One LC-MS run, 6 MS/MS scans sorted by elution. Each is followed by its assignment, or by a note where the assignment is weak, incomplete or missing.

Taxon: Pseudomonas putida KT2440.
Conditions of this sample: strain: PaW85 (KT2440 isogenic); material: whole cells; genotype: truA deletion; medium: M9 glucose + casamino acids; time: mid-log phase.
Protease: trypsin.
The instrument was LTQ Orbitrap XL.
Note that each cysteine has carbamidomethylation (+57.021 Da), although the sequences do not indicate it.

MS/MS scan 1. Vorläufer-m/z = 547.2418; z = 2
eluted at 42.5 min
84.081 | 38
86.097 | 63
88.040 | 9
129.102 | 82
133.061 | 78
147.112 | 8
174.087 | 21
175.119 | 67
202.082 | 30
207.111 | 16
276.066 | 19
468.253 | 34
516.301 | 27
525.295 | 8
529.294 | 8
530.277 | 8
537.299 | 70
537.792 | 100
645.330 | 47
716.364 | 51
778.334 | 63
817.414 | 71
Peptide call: DCTANELNR selected as M+1 (prob. 99%)
Calculated monoisotopic mass: 1091.4666 Da | Measured neutral mass: 1092.469 Da (M+1 peak)
Peak annotations:
84.081 | 38 unknown
86.097 | 63 immonium L/I
88.040 | 9 a(1)
129.102 | 82 unknown
133.061 | 78 unknown
147.112 | 8 unknown
174.087 | 21 unknown
175.119 | 67 y(1)
202.082 | 30 unknown
207.111 | 16 unknown
276.066 | 19 b(2)
468.253 | 34 unknown
516.301 | 27 unknown
525.295 | 8 unknown
529.294 | 8 unknown
530.277 | 8 unknown
537.299 | 70 unknown
537.792 | 100 unknown
645.330 | 47 y(5)
716.364 | 51 y(6)
778.334 | 63 unknown
817.414 | 71 y(7)

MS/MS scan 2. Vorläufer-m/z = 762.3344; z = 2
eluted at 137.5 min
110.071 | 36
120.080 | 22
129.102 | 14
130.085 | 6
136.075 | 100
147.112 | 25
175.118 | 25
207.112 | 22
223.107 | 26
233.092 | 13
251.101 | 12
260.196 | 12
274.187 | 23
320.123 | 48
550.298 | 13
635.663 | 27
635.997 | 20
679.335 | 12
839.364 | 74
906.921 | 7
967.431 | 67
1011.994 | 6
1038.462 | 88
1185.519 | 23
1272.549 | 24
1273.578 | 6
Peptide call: YSSFAQCEFEVR selected as M+1 (prob. 99%)
Calculated monoisotopic mass: 1521.6558 Da | Measured neutral mass: 1522.654 Da (M+1 peak)
Peak annotations:
110.071 | 36 unknown
120.080 | 22 immonium F
129.102 | 14 unknown
130.085 | 6 unknown
136.075 | 100 immonium Y
147.112 | 25 unknown
175.118 | 25 y(1)
207.112 | 22 unknown
223.107 | 26 a(2)
233.092 | 13 b(2)-H2O
251.101 | 12 b(2)
260.196 | 12 unknown
274.187 | 23 y(2)
320.123 | 48 b(3)-H2O
550.298 | 13 y(4)
635.663 | 27 unknown
635.997 | 20 unknown
679.335 | 12 y(5)
839.364 | 74 y(6)
906.921 | 7 unknown
967.431 | 67 y(7)
1011.994 | 6 unknown
1038.462 | 88 y(8)
1185.519 | 23 y(9)
1272.549 | 24 y(10)
1273.578 | 6 unknown

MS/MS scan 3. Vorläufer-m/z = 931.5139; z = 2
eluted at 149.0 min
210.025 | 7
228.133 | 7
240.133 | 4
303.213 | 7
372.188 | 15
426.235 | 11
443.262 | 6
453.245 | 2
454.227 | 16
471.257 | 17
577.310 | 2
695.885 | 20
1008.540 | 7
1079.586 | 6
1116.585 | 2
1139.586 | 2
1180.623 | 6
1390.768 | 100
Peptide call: GSLNVPLTAGYSVAIDRK selected as M+1 (prob. 90%)
Calculated monoisotopic mass: 1860.0105 Da | Measured neutral mass: 1861.013 Da (M+1 peak)
Peak annotations:
210.025 | 7 unknown
228.133 | 7 internal LN
240.133 | 4 b(3)-H2O
303.213 | 7 y(2)
372.188 | 15 b(4)
426.235 | 11 unknown
443.262 | 6 a(5)
453.245 | 2 b(5)-H2O
454.227 | 16 b(5)-NH3
471.257 | 17 b(5)
577.310 | 2 unknown
695.885 | 20 y(13)^2
1008.540 | 7 y(9)
1079.586 | 6 y(10)
1116.585 | 2 unknown
1139.586 | 2 unknown
1180.623 | 6 y(11)
1390.768 | 100 y(13)

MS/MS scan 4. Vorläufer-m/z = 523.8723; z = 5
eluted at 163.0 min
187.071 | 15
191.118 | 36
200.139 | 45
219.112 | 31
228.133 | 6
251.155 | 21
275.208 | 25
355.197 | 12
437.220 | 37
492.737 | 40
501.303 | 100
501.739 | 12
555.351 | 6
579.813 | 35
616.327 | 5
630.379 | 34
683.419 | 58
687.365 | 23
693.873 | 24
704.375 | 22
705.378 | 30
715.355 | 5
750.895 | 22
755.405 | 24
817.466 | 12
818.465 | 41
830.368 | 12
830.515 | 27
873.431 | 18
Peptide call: no reliable match
Measured neutral mass: 2614.325 Da

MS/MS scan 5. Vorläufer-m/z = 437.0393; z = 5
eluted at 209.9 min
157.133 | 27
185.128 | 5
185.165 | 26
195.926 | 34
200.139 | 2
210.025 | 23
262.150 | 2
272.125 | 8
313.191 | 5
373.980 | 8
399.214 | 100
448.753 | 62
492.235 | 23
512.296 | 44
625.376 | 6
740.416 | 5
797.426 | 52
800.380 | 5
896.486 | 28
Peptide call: HKGSFENLSVAIVGDILHSR selected as M+2 (prob. 90%)
Calculated monoisotopic mass: 2178.1546 Da | Measured neutral mass: 2180.160 Da (M+2 peak)
Peak annotations:
157.133 | 27 internal AI-CO
185.128 | 5 internal AI
185.165 | 26 unknown
195.926 | 34 unknown
200.139 | 2 unknown
210.025 | 23 unknown
262.150 | 2 y(2)
272.125 | 8 internal VGD
313.191 | 5 y(5)^2
373.980 | 8 unknown
399.214 | 100 y(3)
448.753 | 62 y(8)^2
492.235 | 23 b(9)-NH3^2
512.296 | 44 y(4)
625.376 | 6 y(5)
740.416 | 5 y(6)
797.426 | 52 y(7)
800.380 | 5 b(7)
896.486 | 28 y(8)

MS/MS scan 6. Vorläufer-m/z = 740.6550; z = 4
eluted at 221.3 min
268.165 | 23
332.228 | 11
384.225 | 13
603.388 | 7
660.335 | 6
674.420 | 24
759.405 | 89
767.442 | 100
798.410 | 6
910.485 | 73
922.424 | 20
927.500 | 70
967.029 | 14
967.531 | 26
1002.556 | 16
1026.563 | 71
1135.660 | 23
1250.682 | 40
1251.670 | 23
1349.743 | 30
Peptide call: KAPDFTVPAVLGNGEIVDSFNLASAIKGK selected as M+1 (prob. 90%)
Calculated monoisotopic mass: 2957.5862 Da | Measured neutral mass: 2958.591 Da (M+1 peak)
Peak annotations:
268.165 | 23 internal VPA
332.228 | 11 y(3)
384.225 | 13 internal VLGN
603.388 | 7 y(6)
660.335 | 6 b(6)
674.420 | 24 y(7)
759.405 | 89 b(7)
767.442 | 100 unknown
798.410 | 6 unknown
910.485 | 73 y(18)^2
922.424 | 20 unknown
927.500 | 70 b(9)
967.029 | 14 y(19)^2
967.531 | 26 y(19)^2 M+1
1002.556 | 16 unknown
1026.563 | 71 b(10)
1135.660 | 23 y(11)
1250.682 | 40 y(12)
1251.670 | 23 unknown
1349.743 | 30 y(13)